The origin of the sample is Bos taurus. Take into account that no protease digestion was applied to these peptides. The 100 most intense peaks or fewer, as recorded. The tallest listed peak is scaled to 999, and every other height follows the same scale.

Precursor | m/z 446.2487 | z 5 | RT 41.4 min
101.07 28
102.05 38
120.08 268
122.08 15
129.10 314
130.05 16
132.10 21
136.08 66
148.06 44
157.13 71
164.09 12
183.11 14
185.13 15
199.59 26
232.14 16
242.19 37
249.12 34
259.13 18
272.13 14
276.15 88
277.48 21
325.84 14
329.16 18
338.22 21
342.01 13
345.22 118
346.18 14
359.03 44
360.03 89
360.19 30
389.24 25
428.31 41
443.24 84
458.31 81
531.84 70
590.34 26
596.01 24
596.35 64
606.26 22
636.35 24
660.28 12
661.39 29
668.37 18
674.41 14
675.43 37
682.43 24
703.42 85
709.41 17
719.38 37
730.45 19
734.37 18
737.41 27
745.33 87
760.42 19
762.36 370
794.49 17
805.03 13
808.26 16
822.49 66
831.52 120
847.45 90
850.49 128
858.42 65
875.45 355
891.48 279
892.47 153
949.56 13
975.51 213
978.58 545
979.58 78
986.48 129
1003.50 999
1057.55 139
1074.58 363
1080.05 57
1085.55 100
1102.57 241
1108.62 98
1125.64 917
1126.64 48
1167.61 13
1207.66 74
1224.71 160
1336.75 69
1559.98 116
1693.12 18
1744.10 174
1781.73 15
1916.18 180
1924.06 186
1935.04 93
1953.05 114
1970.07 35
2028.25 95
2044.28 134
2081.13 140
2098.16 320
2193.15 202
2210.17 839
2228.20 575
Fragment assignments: 148.06 is y1, 276.15 is y2, 389.24 is y3, 978.58 is y8, 1125.64 is y9, 1224.71 is y10, 272.13 is b2, 329.16 is b3, 606.26 is b5, 762.36 is b6, 875.45 is b7, 1003.50 is b8, 1102.57 is b9, 130.05 is y1-H2O, 259.13 is y2-NH3, 668.37 is y11-NH3(2+), 745.33 is b6-NH3, 858.42 is b7-NH3, 986.48 is b8-NH3, 1085.55 is b9-NH3, 1935.04 is b16-NH3, 734.37 is a6, 847.45 is a7, 975.51 is a8, 1074.58 is a9, 242.19 is internal LK, 249.12 is internal FT, 101.07 is immonium Q, 102.05 is immonium E, 120.08 is immonium F, 136.08 is immonium Y, 979.58 is y8+i, 1126.64 is y9+i
First choice: DRGNYRIQVFTRKGFLKE
Confidence: almost certain
Modifications: none; Mass error: +2.2 ppm; Bond coverage: 11 of 17; Taxon: Bos taurus; Measured neutral mass: 2226.207 Da; Stretches of unproven order: D1-R2, N4-Y5, T11-F15